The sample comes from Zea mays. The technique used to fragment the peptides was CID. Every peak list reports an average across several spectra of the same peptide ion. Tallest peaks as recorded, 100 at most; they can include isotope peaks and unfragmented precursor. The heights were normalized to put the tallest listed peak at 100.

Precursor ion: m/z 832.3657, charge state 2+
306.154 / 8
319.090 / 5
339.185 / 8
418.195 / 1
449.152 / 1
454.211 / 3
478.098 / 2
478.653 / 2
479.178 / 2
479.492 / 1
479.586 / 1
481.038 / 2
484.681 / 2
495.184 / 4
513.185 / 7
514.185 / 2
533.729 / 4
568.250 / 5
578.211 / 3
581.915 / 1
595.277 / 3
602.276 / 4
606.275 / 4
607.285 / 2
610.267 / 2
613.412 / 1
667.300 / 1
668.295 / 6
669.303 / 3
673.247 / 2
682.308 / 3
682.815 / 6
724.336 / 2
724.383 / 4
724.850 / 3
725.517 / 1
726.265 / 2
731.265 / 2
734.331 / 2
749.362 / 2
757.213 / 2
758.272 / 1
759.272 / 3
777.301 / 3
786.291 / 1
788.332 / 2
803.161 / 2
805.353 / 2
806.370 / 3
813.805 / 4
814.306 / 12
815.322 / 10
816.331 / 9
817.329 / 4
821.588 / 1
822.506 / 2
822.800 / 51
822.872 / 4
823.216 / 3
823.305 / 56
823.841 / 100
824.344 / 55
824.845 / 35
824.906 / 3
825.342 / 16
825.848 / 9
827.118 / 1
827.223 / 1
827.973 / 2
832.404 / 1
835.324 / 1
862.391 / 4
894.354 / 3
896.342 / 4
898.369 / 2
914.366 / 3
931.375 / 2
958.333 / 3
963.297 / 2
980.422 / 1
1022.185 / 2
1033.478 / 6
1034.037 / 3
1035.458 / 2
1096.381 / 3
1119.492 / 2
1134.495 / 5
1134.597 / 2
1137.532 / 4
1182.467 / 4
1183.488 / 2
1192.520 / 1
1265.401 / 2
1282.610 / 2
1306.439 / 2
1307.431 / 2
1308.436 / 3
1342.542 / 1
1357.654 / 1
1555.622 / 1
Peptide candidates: {"QGDQTTGNQQHYMR": "99%"}
Elemental formula: C66H102N24O25S
Backbone bonds with an ion: 6 of 13
Order taken from the database: Q1-D3, Q4-T5, T6-N8, H11-Y12, M13-R14
Assigned peaks:
306.154	y2
513.185	b5-NH3
514.185	b5-NH3 13C
606.275	y4
607.285	y4 13C
682.308	y11^2+
734.331	y5
823.841	prec-NH3^2+
824.344	prec-NH3^2+ 13C
824.845	prec-NH3^2+ 13C2
825.342	prec-NH3^2+ 13C3
862.391	y6
1134.495	y9